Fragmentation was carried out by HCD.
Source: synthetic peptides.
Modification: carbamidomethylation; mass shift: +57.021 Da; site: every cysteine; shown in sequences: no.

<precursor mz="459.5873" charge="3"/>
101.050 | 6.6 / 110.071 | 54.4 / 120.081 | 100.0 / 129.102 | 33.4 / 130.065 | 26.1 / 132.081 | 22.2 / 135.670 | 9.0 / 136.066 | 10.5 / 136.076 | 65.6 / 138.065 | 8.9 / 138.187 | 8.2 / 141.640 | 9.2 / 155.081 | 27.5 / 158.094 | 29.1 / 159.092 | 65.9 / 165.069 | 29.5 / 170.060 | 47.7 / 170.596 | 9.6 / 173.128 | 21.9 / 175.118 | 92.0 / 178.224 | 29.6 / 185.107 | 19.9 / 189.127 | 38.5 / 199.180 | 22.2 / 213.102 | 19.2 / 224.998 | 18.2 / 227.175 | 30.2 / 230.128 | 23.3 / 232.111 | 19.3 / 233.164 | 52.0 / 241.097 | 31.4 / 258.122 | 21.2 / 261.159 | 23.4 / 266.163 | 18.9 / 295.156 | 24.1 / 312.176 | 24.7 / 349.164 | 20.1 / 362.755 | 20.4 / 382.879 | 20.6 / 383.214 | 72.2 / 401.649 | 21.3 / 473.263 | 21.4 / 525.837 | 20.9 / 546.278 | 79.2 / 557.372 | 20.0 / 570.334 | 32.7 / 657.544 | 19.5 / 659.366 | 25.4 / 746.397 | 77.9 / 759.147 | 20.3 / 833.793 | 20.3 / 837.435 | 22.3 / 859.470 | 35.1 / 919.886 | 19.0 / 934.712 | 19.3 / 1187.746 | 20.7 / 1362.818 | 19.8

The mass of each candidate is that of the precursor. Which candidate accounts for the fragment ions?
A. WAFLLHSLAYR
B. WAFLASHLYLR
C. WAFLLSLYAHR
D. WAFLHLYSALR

Option C.

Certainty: near certain, 99%
Labelled peaks: 110.07: immonium H, 120.08: immonium F, 136.08: immonium Y, 158.09: y1-NH3, 159.09: immonium W, 175.12: y1, 199.18: int(LL-CO), 227.18: int(LL), 230.13: a2, 233.16: int(FL-CO), 258.12: b2, 261.16: int(FL), 295.16: y2-NH3, 312.18: y2, 383.21: y3, 546.28: y4, 659.37: y5, 746.40: y6, 859.47: y7